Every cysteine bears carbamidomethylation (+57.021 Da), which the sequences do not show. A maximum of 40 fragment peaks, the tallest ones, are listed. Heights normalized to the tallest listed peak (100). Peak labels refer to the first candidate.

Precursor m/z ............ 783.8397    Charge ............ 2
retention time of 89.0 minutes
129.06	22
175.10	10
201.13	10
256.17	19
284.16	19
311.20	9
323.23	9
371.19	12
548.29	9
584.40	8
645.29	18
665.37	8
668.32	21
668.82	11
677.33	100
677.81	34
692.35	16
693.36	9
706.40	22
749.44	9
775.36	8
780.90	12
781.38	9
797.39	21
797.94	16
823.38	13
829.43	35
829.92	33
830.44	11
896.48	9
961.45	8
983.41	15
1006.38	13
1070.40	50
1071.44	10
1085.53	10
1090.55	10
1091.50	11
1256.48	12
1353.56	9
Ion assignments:
m/z 677.33: y11 2+
m/z 1070.40: y9
m/z 668.32: y11-H2O 2+
m/z 983.41: y8
m/z 823.38: y7
m/z 1256.48: y10
m/z 175.10: y1
m/z 1071.44: y9 isotope
m/z 311.20: b3
m/z 1353.56: y11
m/z 665.37: y5
m/z 584.40: b5
Leading candidate: (+43.01)-GLPWSCSADEVM(+15.99)R [85%]
Chemical formula: C64H99N19O23S2; Monoisotopic mass: 1565.6603 Da; Intensity explained: 39%; Protein match: Heterogeneous nuclear ribonucleoprotein H2 (HNRNPH2, P55795); Taxon: Homo sapiens; Order not fixed by the main ion series: G1-L2, S7-A8, D9-M12

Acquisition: The specimen is from Homo sapiens. enzyme=trypsin. Precursors were fragmented using HCD; instrument: Orbitrap Fusion Lumos. MS2 resolution: low (0.5 m/z tolerance).